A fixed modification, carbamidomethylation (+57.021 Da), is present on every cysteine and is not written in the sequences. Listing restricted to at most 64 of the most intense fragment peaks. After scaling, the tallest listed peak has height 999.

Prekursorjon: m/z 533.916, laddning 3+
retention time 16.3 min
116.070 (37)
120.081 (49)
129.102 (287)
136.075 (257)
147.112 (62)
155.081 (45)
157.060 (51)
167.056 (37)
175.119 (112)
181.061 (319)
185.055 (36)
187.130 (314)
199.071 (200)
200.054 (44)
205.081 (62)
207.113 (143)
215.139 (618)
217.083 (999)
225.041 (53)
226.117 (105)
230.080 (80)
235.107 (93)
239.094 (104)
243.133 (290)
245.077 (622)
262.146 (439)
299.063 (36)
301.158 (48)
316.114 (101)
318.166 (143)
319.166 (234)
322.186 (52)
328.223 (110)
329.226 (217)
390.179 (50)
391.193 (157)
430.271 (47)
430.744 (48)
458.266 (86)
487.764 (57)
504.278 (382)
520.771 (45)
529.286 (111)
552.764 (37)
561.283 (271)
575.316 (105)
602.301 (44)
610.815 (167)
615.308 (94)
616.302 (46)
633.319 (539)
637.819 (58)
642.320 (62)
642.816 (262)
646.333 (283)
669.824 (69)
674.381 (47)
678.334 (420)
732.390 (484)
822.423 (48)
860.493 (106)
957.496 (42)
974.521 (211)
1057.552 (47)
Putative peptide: DEAYM(+15.99)NKVELESR
Confidence: high, 99%
Formula: C66H106N18O26S; Backbone bonds with an ion: 10 of 12; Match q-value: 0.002; Source protein: Keratin, type II cytoskeletal 8 (Krt8, P11679); Protein positions: 207-219; Residues whose order the peaks leave open: D1-E2, E11-S12
Peaks accounted for: Imm-Y = 136.08; y1+ = 175.12; int AY-CO = 207.11; int EL-CO = 215.14; a2+ = 217.08; int AY = 235.11; int EL = 243.13; b2+ = 245.08; b3+ = 316.11; int M(+15.99)NK = 390.18; y3+ = 391.19; y7++ = 430.74; y8++ = 487.76; y4+ = 504.28; y9-CH4SO++ = 529.29; y9++ = 561.28; y10-CH4SO++ = 610.82; y5-H2O+ = 615.31; y5+ = 633.32; y10++ = 642.82; y11-CH4SO++ = 646.33; y11-NH3++ = 669.82; y11++ = 678.33; y6+ = 732.39; y8-NH3+ = 957.50; y8+ = 974.52

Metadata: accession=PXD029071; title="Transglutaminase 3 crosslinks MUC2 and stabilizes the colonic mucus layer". Sample organism: Mus musculus. Sample details: strain: C57BL/6N; material: colonic mucus, MUC2 gel band; genotype: wild type. Peptides were generated by digestion with trypsin. Source instrument: Q Exactive HF.